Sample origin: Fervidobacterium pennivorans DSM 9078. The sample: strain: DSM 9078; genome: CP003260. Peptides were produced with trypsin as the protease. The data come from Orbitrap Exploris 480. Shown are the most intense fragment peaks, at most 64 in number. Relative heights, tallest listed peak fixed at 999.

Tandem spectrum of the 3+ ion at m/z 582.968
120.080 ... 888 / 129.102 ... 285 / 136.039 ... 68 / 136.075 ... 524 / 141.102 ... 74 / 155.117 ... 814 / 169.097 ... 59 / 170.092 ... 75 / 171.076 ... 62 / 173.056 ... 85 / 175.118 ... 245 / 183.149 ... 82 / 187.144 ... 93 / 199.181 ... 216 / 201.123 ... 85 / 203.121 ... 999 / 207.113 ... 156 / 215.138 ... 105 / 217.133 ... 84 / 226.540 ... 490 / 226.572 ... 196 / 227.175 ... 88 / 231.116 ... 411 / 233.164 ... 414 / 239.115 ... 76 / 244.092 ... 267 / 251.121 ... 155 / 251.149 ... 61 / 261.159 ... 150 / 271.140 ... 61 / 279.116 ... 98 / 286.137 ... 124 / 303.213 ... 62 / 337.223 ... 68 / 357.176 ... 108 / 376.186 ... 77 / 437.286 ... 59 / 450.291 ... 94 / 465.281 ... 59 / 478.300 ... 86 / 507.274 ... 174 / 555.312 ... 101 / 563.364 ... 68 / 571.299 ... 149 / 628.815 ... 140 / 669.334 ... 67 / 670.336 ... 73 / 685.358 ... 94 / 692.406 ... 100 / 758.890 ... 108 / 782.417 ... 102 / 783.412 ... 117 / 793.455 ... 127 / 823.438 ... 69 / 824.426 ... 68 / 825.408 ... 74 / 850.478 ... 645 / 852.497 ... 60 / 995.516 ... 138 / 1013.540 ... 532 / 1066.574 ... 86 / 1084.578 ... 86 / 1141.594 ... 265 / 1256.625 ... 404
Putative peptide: VMFLDGAYGTELFKR (prob. 0.99)
PTMs: none | Monoisotopic mass: 1745.8811 Da | Matched intensity: 65% | Backbone bonds with an ion: 12 of 14 | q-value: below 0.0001 | Protein's organism: Fervidobacterium pennivorans
Identified fragments: 120.080 -> imm(F) | 136.075 -> imm(Y) | 173.056 -> internal DG | 175.118 -> y_1 | 203.121 -> a_2 | 217.133 -> y_3-NH3²⁺ | 231.116 -> b_2 | 233.164 -> internal FL-CO | 244.092 -> internal DGA | 251.121 -> internal MF-CO | 261.159 -> internal FL | 279.116 -> internal MF | 286.137 -> internal LDG | 303.213 -> y_2 | 357.176 -> internal LDGA | 376.186 -> internal FLD | 507.274 -> y_8²⁺ | 563.364 -> y_4 | 571.299 -> y_10²⁺ | 628.815 -> y_11²⁺ | 685.358 -> y_12²⁺ | 692.406 -> y_5 | 758.890 -> y_13²⁺ | 793.455 -> y_6 | 850.478 -> y_7 | 995.516 -> y_8-H2O | 1013.540 -> y_8 | 1066.574 -> y_9-H2O | 1084.578 -> y_9 | 1141.594 -> y_10 | 1256.625 -> y_11